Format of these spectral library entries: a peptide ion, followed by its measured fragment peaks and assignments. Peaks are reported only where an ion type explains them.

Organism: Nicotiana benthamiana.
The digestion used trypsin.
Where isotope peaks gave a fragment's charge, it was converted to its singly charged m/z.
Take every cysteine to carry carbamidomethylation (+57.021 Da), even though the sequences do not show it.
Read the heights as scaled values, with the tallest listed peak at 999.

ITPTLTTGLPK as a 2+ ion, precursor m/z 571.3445
927.550(999) "y9"
187.144(198) "a2"
830.497(194) "y8"
729.449(178) "y7"
215.139(149) "b2"
244.165(139) "y2"
616.366(110) "y6"
129.102(95) "y1-H2O"
199.108(87) "int. TP"
147.113(79) "y1"
171.113(78) "int. GL"
181.097(72) "int. TP-H2O"
909.540(42) "y9-H2O"
294.180(38) "b3-H2O"
515.316(35) "y5"
812.487(28) "y8-H2O"
143.117(25) "int. GL-CO"
130.086(24) "y1-NH3"
514.804(23) "y10²⁺"
1028.602(22) "y10"
413.239(17) "b4"
226.155(15) "y2-H2O"
312.190(15) "b3"
197.128(15) "b2-H2O"
414.271(15) "y4"
211.144(13) "int. LP"
395.226(12) "b4-H2O"
183.148(11) "int. LP-CO"
Confidence in the match: 99%

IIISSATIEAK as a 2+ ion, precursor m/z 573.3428
919.508(999) "y9"
199.180(939) "a2"
806.424(585) "y8"
227.175(556) "b2"
719.392(206) "y7"
129.102(168) "y1-H2O"
201.123(102) "y2-NH3"
147.113(101) "y1"
347.191(75) "y3"
1032.596(61) "y10"
561.323(58) "y5"
130.086(50) "y1-NH3"
632.363(48) "y6"
329.181(44) "y3-H2O"
200.139(43) "y2-H2O"
218.150(40) "y2"
102.055(34) "imm. E"
788.416(33) "y8-H2O"
Confidence in the match: 99%

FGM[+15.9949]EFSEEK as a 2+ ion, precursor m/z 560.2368
120.081(999) "imm. F"
972.396(405) "y8"
908.398(349) "y8-CH4SO"
768.340(303) "y6"
851.377(216) "y7-CH4SO"
639.298(206) "y5"
915.374(200) "y7"
147.113(159) "y1"
492.229(157) "y4"
205.097(154) "b2"
129.102(153) "y1-H2O"
276.155(116) "y2"
177.102(112) "a2"
258.145(90) "y2-H2O"
130.086(72) "y1-NH3"
750.328(70) "y6-H2O"
352.131(64) "b3"
102.055(59) "imm. E"
277.085(55) "int. M[+15.9949]E"
217.082(49) "int. SE"
259.074(46) "int. M[+15.9949]E-H2O"
205.064(40) "int. GM[+15.9949]"
481.174(34) "b4"
199.071(34) "int. SE-H2O"
405.198(33) "y3"
387.187(32) "y3-H2O"
954.384(32) "y8-H2O"
288.134(22) "b3-CH4SO"
334.104(21) "int. GM[+15.9949]E"
417.177(20) "b4-CH4SO"
189.087(19) "int. SE-CO"
249.090(18) "int. M[+15.9949]E-CO"
486.702(16) "y8²⁺"
424.153(16) "int. M[+15.9949]EF"
Confidence in the match: 99%

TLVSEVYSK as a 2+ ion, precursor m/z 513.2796
187.144(999) "a2"
811.419(761) "y7"
712.350(435) "y6"
215.139(433) "b2"
136.076(172) "imm. Y"
397.208(153) "y3"
129.102(99) "y1-H2O"
496.277(89) "y4"
316.147(76) "int. VSE"
234.145(73) "y2"
147.113(60) "y1"
625.318(59) "y5"
415.219(46) "int. VSEV"
185.165(45) "int. LV-CO"
793.406(37) "y7-H2O"
298.140(28) "int. VSE-H2O"
694.335(27) "y6-H2O"
130.086(26) "y1-NH3"
213.160(21) "int. LV"
217.082(21) "int. SE"
314.207(21) "b3"
197.128(21) "b2-H2O"
479.212(20) "int. SEVY"
102.055(18) "imm. E"
187.108(18) "int. VS"
924.500(15) "y8"
Confidence in the match: 99%

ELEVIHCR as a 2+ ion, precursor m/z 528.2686
585.292(999) "y4"
813.402(978) "y6"
472.208(769) "y3"
684.360(694) "y5"
215.139(664) "a2"
1055.529(287) "precursor"
243.134(247) "b2"
372.176(233) "b3"
354.166(232) "b3-H2O"
795.392(227) "y6-H2O"
335.149(222) "y2"
102.055(201) "a1"
225.123(184) "b2-H2O"
926.488(164) "y7"
175.119(93) "y1"
453.234(92) "b4-H2O"
471.244(69) "b4"
110.071(64) "imm. H"
229.118(55) "int. EV"
201.123(49) "int. EV-CO"
796.378(43) "y6-NH3"
455.182(34) "y3-NH3"
568.265(31) "y4-NH3"
342.203(26) "int. LEV"
703.379(24) "b6-H2O"
667.337(17) "y5-NH3"
721.391(16) "b6"
112.087(15) "imm. R-NH3"
443.249(13) "a4"
Confidence in the match: 99%